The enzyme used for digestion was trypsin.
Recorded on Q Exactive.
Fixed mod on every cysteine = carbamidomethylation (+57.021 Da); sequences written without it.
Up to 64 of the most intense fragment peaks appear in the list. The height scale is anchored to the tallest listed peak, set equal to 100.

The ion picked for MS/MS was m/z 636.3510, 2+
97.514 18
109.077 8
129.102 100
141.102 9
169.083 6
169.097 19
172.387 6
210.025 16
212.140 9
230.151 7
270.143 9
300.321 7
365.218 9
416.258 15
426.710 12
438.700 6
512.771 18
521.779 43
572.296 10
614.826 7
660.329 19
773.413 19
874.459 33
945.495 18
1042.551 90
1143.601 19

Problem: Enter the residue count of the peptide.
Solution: Residues: 11.

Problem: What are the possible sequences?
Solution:
1. KTPATLEDLQR: near certain

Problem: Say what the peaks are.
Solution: internal PA-28 at 141.102, internal PA at 169.097, b2-18 at 212.140, b2 at 230.151, internal TPA at 270.143, y3 at 416.258, y9-18(2+) at 512.771, y9(2+) at 521.779, y10(2+) at 572.296, y5 at 660.329, y6 at 773.413, y7 at 874.459, y8 at 945.495, y9 at 1042.551, y10 at 1143.601